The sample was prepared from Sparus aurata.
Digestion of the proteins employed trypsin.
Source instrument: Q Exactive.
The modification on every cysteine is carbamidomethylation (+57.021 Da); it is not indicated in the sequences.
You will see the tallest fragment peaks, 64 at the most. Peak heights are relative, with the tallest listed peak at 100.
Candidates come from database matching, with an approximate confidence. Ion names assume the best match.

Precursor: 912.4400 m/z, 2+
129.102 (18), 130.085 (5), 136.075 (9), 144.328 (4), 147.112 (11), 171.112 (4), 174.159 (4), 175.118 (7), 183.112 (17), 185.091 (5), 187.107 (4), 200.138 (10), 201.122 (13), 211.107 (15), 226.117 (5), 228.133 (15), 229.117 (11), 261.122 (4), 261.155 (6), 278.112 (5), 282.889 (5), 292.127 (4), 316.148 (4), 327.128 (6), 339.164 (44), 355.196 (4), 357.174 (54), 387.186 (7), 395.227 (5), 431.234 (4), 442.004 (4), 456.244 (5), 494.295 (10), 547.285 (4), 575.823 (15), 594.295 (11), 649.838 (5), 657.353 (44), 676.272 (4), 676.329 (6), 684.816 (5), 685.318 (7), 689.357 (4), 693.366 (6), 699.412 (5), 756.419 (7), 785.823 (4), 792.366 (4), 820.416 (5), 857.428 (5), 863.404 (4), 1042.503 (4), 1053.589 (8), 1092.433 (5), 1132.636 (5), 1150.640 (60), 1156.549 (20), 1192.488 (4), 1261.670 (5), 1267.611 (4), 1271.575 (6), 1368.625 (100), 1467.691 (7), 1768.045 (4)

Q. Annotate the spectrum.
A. 175.118 y1 +R; 431.234 y3 +QQ; 594.295 y4 +Y; 693.366 y5 +V; 1042.503 y7 +WY; 1156.549 y9 +GG; 1271.575 y10 +D; 1368.625 y11 +P; 684.816 y11(2+); 1467.691 y12 +V; 229.117 b2 +EV; 357.174 b3 +Q; 456.244 b4 +V; 211.107 b2-18; 339.164 b3-18; 201.122 a2; 200.138 internal VQ-28; 228.133 internal VQ; 292.127 internal YQ; 327.128 internal PDGG; 676.272 internal PDGGWY; 136.075 Y immonium; 685.318 y11(2+) 13C

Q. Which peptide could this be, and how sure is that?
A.
* EVQVPDGGWYVYQQR, 0.99

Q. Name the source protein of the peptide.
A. Insulin-degrading enzyme (IDE, A0A671UB15), residues 766 to 780.